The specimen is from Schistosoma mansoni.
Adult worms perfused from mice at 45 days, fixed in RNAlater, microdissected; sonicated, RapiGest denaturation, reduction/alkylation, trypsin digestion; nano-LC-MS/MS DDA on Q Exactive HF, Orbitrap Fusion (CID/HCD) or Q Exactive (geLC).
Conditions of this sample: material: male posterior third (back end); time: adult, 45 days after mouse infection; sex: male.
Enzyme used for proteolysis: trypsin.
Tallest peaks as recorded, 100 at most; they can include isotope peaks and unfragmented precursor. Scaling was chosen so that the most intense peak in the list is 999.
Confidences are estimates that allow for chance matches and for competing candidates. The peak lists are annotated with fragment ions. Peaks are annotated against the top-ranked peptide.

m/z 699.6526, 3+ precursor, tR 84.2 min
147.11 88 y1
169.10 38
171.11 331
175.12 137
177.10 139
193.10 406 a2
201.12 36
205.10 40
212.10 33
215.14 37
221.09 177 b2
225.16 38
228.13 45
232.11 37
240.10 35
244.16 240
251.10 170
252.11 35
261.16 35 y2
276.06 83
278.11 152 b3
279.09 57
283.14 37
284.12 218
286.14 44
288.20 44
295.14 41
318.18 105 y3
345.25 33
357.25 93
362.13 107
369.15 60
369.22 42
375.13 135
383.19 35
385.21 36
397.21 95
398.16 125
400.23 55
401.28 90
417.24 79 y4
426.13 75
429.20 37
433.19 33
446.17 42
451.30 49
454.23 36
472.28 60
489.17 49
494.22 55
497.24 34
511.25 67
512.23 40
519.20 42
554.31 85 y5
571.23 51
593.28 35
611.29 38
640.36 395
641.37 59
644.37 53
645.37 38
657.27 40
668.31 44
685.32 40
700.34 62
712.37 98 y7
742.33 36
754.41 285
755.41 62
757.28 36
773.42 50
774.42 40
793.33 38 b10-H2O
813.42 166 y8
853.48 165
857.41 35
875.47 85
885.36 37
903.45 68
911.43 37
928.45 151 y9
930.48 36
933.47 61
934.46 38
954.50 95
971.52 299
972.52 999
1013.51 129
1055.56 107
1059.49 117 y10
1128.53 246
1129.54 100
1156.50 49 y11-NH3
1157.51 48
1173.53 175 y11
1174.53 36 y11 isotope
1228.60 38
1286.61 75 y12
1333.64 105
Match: GYGFGGGSGALNMDTGTHVGNK
Chance of being right: 0.99
Theoretical neutral mass: 2095.9382 Da
Bonds covered: 13 of 21
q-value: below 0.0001
Protein match: Putative crp1/csrp1/crip1 (G4VJG3)
Location: 66-87
Precursor neutral mass: 2095.936 Da
Residues the ladder does not order: G1-Y2, F4-A10, G16-T17